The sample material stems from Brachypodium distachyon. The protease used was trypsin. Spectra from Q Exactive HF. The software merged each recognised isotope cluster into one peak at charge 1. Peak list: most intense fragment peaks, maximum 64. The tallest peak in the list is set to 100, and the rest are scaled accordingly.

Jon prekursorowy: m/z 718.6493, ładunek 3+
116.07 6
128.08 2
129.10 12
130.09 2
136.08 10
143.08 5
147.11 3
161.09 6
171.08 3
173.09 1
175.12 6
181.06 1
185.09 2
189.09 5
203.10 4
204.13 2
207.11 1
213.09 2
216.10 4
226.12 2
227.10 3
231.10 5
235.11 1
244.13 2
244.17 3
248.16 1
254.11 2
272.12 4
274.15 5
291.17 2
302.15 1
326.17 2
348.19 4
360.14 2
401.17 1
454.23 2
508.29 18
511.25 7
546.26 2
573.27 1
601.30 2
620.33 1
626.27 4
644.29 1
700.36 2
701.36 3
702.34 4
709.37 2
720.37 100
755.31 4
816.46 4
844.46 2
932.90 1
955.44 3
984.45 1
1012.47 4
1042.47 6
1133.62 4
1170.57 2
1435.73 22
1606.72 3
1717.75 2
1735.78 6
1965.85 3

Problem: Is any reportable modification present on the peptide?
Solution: Modifications to report: none.

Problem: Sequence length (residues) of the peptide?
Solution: 20 amino acid residues.

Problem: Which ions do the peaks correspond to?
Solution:
y1: 147.11
y2: 204.13
y3: 291.17
y4: 348.19
y5: 511.25
y6: 626.27
y7: 755.31
y9: 955.44
y10: 1042.47
y11: 1170.57
y15: 1606.72
y16: 1735.78
y17++: 932.90
y18: 1965.85
b2: 189.09
y1-H2O: 129.10
y1-NH3: 130.09
y16-H2O: 1717.75
b2-H2O: 171.08
b3-H2O: 272.12
b4-H2O: 401.17
a2: 161.09
TEE internal: 360.14
Imm-Y: 136.08

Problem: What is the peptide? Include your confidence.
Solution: STTEESAYDKSSIEDYGSGK
Certainty: very strong
Other contenders: none close